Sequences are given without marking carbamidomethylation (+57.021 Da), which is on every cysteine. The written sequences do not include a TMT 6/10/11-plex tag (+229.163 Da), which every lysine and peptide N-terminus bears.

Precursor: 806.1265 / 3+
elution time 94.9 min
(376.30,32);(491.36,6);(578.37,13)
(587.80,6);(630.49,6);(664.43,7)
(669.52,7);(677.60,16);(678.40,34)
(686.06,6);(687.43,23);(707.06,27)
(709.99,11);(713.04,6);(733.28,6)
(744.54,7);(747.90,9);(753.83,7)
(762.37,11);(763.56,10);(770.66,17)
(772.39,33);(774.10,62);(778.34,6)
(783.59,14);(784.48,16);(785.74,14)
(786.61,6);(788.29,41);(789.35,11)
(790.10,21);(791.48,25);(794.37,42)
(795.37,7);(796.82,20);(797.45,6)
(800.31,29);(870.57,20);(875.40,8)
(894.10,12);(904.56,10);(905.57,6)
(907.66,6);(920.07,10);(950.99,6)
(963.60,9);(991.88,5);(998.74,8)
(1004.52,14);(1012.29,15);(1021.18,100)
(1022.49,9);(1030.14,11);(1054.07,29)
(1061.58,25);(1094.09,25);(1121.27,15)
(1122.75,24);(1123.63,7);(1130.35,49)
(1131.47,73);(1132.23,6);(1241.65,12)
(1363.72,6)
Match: GAGTNGLPTKGPTEVSDK, near certain
Monoisotopic mass: 2415.3578 Da
Precursor error: -0.0 ppm
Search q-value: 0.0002
Taxon: Mus musculus
Precursor neutral mass: 2415.358 Da
Annotation:
376.30: y1
491.36: y2
578.37: y3
630.49: b5
678.40: b10^2
687.43: b6
707.06: b11^2
709.99: y9^2
870.57: b14^2
894.10: y13^2
907.66: y6
920.07: b15^2
950.99: y14^2
963.60: b16^2
1004.52: y7
1012.29: b17-H2O^2
1021.18: b17^2
1030.14: y16^2
1061.58: y8

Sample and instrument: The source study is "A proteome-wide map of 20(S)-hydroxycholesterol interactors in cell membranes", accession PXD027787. The sample was sourced from Mus musculus. Experimental condition: strain: NIH3T3; material: cell lysate; extract: biotinylated 20(S)-hydroxycholesterol probe pulldown; method: TMT6plex labelling, real-time search. Proteolysis was carried out with trypsin. Method used for fragmentation: CID. Fragment tolerance: 0.5 m/z.